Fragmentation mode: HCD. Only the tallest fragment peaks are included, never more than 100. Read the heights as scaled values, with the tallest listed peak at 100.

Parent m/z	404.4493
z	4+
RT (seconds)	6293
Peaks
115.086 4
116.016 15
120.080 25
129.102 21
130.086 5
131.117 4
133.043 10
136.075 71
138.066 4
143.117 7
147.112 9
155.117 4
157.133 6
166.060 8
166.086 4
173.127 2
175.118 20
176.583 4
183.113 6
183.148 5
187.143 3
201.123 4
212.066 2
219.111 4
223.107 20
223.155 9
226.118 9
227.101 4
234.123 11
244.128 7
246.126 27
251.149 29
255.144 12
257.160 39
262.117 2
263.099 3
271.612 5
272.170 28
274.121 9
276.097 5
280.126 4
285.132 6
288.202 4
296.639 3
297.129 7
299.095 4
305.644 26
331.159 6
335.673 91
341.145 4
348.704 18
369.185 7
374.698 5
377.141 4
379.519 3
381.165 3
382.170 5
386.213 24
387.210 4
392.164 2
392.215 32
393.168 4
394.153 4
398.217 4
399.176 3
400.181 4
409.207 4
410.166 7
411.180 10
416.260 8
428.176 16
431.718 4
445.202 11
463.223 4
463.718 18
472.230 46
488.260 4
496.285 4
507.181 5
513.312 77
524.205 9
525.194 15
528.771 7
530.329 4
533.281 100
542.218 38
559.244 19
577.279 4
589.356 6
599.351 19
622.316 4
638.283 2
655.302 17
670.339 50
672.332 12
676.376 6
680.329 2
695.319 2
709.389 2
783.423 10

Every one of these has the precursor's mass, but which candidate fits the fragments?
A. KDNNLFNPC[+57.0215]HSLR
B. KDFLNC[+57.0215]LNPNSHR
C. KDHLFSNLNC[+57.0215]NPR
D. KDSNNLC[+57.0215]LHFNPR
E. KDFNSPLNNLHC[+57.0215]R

Candidate D: KDSNNLC[+57.0215]LHFNPR. b and y ions matched in the spectrum: 5 for A, 2 for B, 4 for C, 18 for D and 3 for E.

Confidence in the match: 0.99
Labelled peaks: 175.118 is y1, 272.170 is y2, 386.213 is y3, 533.281 is y4, 670.339 is y5, 335.673 is y5²⁺, 783.423 is y6, 392.215 is y6²⁺, 472.230 is y7²⁺, 528.771 is y8²⁺, 244.128 is b2, 331.159 is b3, 166.086 is b3²⁺, 445.202 is b4, 223.107 is b4²⁺, 559.244 is b5, 280.126 is b5²⁺, 672.332 is b6, 255.144 is y2-NH3, 369.185 is y3-NH3, 463.718 is y7-NH3²⁺, 577.279 is y9-NH3²⁺, 226.118 is b2-H2O, 227.101 is b2-NH3, 428.176 is b4-NH3, 542.218 is b5-NH3, 271.612 is b5-NH3²⁺, 655.302 is b6-NH3, 223.155 is int(LH-CO), 234.123 is int(FN-CO), 246.126 is int(LC[+57.0215]-CO), 251.149 is int(LH), 262.117 is int(FN), 274.121 is int(LC[+57.0215]), 285.132 is int(HF), 398.217 is int(LHF), 399.176 is int(HFN), 411.180 is int(C[+57.0215]LH), 120.080 is immonium F, 133.043 is immonium C(cam)